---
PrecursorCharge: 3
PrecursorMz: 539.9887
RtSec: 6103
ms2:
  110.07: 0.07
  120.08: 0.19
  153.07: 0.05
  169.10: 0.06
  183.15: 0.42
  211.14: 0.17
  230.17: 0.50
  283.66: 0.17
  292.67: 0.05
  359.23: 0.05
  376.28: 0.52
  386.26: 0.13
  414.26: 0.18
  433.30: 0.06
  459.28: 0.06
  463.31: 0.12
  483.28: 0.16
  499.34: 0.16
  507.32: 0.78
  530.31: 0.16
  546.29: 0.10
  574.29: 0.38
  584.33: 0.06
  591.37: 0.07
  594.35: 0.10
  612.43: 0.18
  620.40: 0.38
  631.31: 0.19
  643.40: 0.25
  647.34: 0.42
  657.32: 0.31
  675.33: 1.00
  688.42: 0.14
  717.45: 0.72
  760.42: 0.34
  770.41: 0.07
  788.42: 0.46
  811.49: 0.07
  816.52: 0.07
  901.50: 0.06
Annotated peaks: 376.28 y1 | 507.32 y2 | 620.40 y3 | 717.45 y4 | 359.23 y4^2 | 414.26 b2 | 574.29 b3 | 675.33 b4 | 788.42 b5 | 901.50 b6 | 657.32 b4-H2O | 770.41 b5-H2O | 386.26 a2 | 546.29 a3 | 647.34 a4 | 760.42 a5 | 183.15 IP-CO internal | 211.14 IP internal | 230.17 tag ion
Proposed peptide: [TMT6plex]-PSC[Carbamidomethyl]TIIPLMK[TMT6plex]
Chance of being right: 0.99
Mods: a TMT 6/10/11-plex tag on the N-terminus, carbamidomethylation on C3 and a TMT 6/10/11-plex tag on K10; Formula: C67[13C]8H130N14[15N]2O18S2; Mass error: +2.7 ppm; Backbone bonds with an ion: 8 of 9; Species: Homo sapiens; Observed mass: 1616.944 Da

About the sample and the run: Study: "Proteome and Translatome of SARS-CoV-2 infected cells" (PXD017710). The sample originates from Homo sapiens. Sample conditions: run type: fraction series; material: cells; fraction: 8. Peptides were produced with trypsin as the protease. Instrument: Q Exactive HF (fragmentation by HCD).